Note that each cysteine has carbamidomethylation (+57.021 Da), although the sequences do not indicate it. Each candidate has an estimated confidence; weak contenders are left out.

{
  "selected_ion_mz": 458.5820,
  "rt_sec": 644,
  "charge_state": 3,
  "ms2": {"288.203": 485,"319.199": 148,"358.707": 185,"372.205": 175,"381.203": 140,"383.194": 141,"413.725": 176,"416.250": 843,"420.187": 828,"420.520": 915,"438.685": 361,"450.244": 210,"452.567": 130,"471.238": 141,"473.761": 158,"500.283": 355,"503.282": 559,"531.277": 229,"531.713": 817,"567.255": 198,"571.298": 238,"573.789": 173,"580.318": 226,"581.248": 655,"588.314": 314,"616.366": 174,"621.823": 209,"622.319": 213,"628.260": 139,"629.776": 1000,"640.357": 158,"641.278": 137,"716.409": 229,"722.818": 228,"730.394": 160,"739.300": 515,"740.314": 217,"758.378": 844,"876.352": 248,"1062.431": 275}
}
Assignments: {"y3": 319.199, "y4": 416.250, "y5": 503.282, "y6": 616.366, "b7": 758.378, "y11-H2O++": 571.298, "b9-NH3++": 471.238}
Sequence: TIRGESNLSPATK
Match confidence: 90%
Formula: C57H100N18O21
Monoisotopic mass: 1372.7310 Da
Precursor mass error: -5.0 ppm
Matched intensity: 22%
Bond coverage: 4 of 12
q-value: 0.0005
Protein match: Valine--tRNA ligase (valS, Q1D3Z2)
Protein's organism: Myxococcus xanthus
Neutral mass: 1372.724 Da

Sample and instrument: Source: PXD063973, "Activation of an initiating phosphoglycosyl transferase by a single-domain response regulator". The specimen is from Myxococcus xanthus DK 1622. Sample conditions: strain: DK1622 background; material: cells. The proteins underwent trypsin digestion. Note that the data were acquired on Orbitrap Exploris 480 with HCD fragmentation.